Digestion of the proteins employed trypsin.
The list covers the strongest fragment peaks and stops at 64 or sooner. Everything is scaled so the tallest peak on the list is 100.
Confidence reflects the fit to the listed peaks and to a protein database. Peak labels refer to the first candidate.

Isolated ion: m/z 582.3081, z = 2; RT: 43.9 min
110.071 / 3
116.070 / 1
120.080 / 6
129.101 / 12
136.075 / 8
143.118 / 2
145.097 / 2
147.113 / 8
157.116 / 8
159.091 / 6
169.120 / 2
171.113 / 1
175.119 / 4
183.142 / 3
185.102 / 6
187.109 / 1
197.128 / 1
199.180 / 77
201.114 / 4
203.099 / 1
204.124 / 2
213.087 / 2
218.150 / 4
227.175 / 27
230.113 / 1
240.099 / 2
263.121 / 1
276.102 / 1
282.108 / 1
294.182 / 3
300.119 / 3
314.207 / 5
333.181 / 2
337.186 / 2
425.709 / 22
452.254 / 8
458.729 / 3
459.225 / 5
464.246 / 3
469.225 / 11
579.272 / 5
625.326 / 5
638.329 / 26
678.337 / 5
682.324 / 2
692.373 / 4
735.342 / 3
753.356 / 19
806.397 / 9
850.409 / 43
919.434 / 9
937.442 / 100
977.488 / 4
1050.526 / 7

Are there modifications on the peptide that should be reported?
No reportable modification.

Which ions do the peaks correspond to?
147.113,y1 +K
294.182,y2 +F
452.254,y4 +GT
638.329,y5 +W
753.356,y6 +D
850.409,y7 +P
425.709,y7^2
937.442,y8 +S
469.225,y8^2
1050.526,y9 +I
227.175,b2 +LI
314.207,b3 +S
129.101,y1-H2O
735.342,y6-H2O
919.434,y8-H2O
199.180,a2
213.087,internal-PD
282.108,internal-SPD-H2O
300.119,internal-SPD
120.080,immonium F
159.091,immonium W

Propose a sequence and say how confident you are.
LISPDWGTFK (99%)

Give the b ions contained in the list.
b2 and b3.